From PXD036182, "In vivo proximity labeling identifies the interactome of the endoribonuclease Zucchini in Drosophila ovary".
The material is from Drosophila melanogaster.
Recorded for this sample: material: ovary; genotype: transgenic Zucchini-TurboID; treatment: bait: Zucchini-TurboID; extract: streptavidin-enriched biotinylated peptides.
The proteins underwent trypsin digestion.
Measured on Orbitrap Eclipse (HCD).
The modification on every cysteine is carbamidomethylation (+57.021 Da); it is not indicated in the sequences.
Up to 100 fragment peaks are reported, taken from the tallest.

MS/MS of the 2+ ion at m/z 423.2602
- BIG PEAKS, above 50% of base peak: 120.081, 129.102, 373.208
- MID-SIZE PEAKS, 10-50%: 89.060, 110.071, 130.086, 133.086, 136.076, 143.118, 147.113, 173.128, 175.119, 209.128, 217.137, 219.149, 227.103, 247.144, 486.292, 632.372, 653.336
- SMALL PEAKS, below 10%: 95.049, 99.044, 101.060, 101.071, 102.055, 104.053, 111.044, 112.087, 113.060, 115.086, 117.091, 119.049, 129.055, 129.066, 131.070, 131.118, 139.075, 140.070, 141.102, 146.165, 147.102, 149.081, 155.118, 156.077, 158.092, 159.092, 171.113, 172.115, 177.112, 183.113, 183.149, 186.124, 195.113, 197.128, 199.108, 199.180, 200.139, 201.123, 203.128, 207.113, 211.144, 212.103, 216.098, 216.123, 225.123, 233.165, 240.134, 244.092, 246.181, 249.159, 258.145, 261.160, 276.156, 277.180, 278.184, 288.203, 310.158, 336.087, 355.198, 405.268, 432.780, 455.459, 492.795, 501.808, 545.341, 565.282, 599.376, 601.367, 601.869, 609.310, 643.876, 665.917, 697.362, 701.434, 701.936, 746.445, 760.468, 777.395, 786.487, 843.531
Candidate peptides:
1. VFIIPEK [0.99]
Mods: none; Formula: C42H68N8O10; Theoretical neutral mass: 844.5058 Da; Explained intensity: 41%; Cleavages seen: 6 of 6; From protein: Putative fatty acyl-CoA reductase CG8303 (CG8303, A1ZAI3); Order not shown by the fragments: none
Fragment matches:
373.21: y3
129.10: y1-18
120.08: Imm-F
219.15: a2
147.11: y1
486.29: y4
247.14: b2
130.09: y1-17
276.16: y2
599.38: y5
746.45: y6
258.15: y2-18
102.06: Imm-E
355.20: y3-18